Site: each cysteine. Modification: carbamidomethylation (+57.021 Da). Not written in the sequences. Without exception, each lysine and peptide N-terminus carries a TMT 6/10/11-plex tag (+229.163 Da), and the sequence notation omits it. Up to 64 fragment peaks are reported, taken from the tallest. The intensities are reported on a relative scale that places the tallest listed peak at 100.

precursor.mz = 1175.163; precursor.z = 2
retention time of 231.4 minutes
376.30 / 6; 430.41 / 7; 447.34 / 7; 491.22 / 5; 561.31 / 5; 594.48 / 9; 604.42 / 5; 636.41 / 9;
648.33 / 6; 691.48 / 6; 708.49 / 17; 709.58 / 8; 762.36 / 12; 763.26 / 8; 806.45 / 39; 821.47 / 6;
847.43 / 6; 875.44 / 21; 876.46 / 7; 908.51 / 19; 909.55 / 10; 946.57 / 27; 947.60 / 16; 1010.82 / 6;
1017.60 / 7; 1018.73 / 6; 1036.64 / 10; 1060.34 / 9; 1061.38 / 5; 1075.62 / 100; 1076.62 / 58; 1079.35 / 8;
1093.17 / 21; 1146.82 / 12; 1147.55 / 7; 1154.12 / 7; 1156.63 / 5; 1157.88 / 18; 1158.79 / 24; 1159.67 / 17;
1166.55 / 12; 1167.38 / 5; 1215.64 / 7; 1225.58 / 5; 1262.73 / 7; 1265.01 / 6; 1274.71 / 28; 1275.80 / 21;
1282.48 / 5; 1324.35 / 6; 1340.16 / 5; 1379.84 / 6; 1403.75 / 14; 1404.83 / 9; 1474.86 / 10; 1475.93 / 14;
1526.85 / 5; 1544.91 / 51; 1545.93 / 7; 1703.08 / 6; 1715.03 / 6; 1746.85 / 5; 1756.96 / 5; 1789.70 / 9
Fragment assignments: 376.30 (y1) | 447.34 (y2) | 594.48 (y3) | 708.49 (y4) | 821.47 (y5) | 908.51 (y6) | 1274.71 (y10) | 1403.75 (y11) | 1474.86 (y12) | 561.31 (b3) | 648.33 (b4) | 762.36 (b6) | 875.44 (b7) | 946.57 (b8) | 1075.62 (b9) | 691.48 (y4-NH3) | 1156.63 (b10-H2O) | 847.43 (a7) | 709.58 (y4 M+1) | 876.46 (b7 M+1) | 909.55 (y6 M+1) | 947.60 (b8 M+1) | 1076.62 (b9 M+1) | 1275.80 (y10 M+1) | 1404.83 (y11 M+1)
Proposed sequence: SLMSGGLAEVPGLSINFAK - 99%
Mods: only the fixed ones
Monoisotopic mass: 2348.3179 Da
Intensity explained: 52%
Bond coverage: 12 of 18
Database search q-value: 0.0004
Source protein: Peroxisomal multifunctional enzyme type 2 (Hsd17b4, P97852)
Residues: 384-402
Species: Rattus norvegicus
Observed mass: 2348.311 Da

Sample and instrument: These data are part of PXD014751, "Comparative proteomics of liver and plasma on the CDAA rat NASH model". Material from Rattus norvegicus was analysed. The sample: strain: Han Wistar (RjHan:WI); time: 12 weeks on diet; diet: CDAA and CSAA animals mixed in one TMT plex. Digestion protease: trypsin. Fragmentation by CID; spectra measured on Orbitrap Fusion Lumos. Fragment tolerance: 0.5 m/z.